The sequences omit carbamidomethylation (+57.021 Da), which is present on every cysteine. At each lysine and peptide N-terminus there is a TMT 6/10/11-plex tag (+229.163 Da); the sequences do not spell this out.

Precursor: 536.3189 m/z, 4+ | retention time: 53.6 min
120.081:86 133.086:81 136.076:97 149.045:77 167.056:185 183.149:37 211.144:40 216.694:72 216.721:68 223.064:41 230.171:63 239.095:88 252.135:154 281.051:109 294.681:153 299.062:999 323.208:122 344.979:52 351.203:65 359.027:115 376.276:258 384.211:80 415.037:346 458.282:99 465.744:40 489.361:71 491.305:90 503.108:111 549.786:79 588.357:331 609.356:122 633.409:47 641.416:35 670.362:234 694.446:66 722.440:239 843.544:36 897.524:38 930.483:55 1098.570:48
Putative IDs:
- DLPDPYVSVLLLPDK (very likely, 90%)
PTMs: only the fixed ones | Elemental formula: C95[13C]8H166N18[15N]2O28 | Backbone bonds with an ion: 6 of 14 | Source protein: Extended synaptotagmin-1 (Esyt1, Q9Z1X1) | Location: 988-1002 | Precursor neutral mass: 2141.246 Da | Order not fixed by the main ion series: D1-L2, P3-D4, P5-Y6, V7-L12
Labelled peaks:
ion	m/z
y1+	376.276
y2+	491.305
y3+	588.357
y3++	294.681
b2+	458.282
b4+	670.362
b6+	930.483
b8-H2O+	1098.570
imm Y	136.076
intact tag	230.171

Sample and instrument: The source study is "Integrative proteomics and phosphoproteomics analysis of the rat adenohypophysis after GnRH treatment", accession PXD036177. Taxonomy: Rattus norvegicus. Conditions of this sample: material: adenohypophysis; multiplexed conditions: negative control and GnRH (gonadorelin) treated. Peptides were generated by digestion with trypsin. How were the spectra acquired? On Q Exactive HF, using HCD.